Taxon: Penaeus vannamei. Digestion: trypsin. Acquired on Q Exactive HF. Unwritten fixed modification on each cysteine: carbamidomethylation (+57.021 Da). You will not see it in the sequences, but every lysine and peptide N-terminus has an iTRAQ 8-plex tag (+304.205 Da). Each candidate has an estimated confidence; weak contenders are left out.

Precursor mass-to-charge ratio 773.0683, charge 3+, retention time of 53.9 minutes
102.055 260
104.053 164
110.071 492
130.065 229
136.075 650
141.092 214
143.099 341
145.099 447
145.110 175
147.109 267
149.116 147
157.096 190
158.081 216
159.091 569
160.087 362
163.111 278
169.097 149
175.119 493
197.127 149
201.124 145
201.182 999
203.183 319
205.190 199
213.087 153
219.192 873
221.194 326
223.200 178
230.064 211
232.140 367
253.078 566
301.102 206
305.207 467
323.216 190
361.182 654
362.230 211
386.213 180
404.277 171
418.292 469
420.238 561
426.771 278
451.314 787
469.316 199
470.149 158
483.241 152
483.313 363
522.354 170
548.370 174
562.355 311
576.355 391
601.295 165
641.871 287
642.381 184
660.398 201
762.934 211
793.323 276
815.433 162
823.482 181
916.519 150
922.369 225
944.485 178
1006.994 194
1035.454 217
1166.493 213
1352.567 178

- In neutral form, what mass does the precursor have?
  (m/z − 1.00728) × 3 = 2316.183 Da.

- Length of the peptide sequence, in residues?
  It contains 13 residues.

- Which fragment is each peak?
  y(1) +R (175.119) | y(2) +G (232.140) | y(3) +E (361.182) | y(6) +WMD (793.323) | y(7) +E (922.369) | y(8) +L (1035.454) | y(9) +M (1166.493) | y(10) +W (1352.567) | b(1) +D (420.238) | b(2) 2+ +K (426.771) | b(3) 2+ +L (483.313) | b(4) 2+ +W (576.355) | b(5) 2+ +M (641.871) | b(7) 2+ +LE (762.934) | E immonium (102.055) | M immonium (104.053) | W immonium (159.091)

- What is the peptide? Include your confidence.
  DKLWMLEWMDEGR
Match probability: 99%
Competing matches: none

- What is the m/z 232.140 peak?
  m/z 232.140 = y(2); the last 2 residues (GR), charge 1+.

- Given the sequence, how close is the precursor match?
  The calculated m/z comes out at 773.0691, for an error of -1.1 ppm.

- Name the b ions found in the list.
  b1, b2, b3, b4, b5 and b7.

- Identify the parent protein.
  Protein singed wings 2 (C7M84_018791, A0A3R7SJ97), residues 196 to 208.